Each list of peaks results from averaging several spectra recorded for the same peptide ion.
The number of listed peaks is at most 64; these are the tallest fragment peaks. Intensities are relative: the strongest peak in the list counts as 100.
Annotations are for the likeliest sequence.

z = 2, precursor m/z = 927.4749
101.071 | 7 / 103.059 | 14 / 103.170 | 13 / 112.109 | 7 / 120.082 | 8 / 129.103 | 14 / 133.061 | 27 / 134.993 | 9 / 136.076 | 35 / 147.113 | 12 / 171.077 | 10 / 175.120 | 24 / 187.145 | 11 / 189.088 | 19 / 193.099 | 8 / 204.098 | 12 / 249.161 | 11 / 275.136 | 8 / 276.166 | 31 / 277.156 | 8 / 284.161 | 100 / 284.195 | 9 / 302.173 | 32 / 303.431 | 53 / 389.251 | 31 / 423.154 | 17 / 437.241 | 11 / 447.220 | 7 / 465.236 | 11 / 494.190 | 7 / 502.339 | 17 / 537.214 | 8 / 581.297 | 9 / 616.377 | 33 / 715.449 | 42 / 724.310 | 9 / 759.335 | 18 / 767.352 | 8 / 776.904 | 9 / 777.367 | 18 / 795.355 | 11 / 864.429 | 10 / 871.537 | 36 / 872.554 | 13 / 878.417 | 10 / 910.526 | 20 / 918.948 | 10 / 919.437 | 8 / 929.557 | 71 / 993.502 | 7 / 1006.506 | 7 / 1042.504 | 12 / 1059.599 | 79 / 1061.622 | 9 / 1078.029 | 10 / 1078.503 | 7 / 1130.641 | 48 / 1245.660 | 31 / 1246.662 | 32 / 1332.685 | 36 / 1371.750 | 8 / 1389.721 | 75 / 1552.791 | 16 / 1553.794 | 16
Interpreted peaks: 175.120 (y1); 276.166 (y2); 389.251 (y3); 502.339 (y4); 616.377 (y5); 715.449 (y6); 871.537 (y8); 1059.599 (y10); 1130.641 (y11); 1245.660 (y12); 1332.685 (y13); 1389.721 (y14); 1552.791 (y15); 776.904 (y15^2); 189.088 (b2); 302.173 (b3); 465.236 (b4); 724.310 (b7); 795.355 (b8); 171.077 (b2-18); 284.161 (b3-18); 447.220 (b4-18); 437.241 (a4); 767.352 (a8); 918.948 (precursor-17^2); 249.161 (internal LY-28); 277.156 (internal LY); 423.154 (internal YGSD); 136.076 (Imm-Y); 872.554 (y8 iso1); 919.437 (precursor-17^2 iso1); 1246.662 (y12 iso1); 1553.794 (y15 iso1)
Best match: STLYGSDAMGGVVNIITR (confidence 0.99)
Explained intensity: 67%; Bond coverage: 14 of 17; Order taken from the database: S1-T2, M9-G10, G11-V12

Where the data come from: Derived from Escherichia coli. The experiment used HCD for fragmentation.